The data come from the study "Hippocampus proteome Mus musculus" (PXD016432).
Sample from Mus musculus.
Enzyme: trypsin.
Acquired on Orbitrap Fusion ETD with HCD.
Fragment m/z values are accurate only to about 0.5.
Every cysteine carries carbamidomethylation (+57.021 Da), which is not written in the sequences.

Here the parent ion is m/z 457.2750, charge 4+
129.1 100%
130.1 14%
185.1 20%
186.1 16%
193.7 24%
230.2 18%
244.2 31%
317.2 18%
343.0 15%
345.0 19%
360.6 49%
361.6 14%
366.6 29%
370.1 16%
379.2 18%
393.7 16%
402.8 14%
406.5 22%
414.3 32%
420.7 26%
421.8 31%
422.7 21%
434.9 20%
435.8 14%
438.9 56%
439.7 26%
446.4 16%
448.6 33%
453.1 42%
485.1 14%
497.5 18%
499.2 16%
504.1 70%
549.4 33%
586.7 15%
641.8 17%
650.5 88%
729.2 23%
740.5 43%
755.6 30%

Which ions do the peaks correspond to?
y2 (244.2); y7 (740.5); y8^2 (434.9); y10^2 (549.4); y12^2 (650.5); y14^2 (755.6); y14^3 (504.1); b3 (317.2); b4 (414.3); b7 (729.2); y1-H2O (129.1); y9^2 or a5 (499.2); precursor-H2O^4 (453.1)

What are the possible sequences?
KSTPLSDTKKPSALKPK, 99%

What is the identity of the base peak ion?
Assignment for m/z 129.1: y1-H2O, i.e. the last residue (K), charge 1+ after loss of water.

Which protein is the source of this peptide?
Microtubule-associated protein 1B (Map1b, P14873), residues 739 to 755.

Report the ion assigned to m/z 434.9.
The ion observed at m/z 434.9 is y8^2. It represents the last 8 residues (KPSALKPK), charge 2+.

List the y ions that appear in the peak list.
y2, y7, y8, y10, y12 and y14.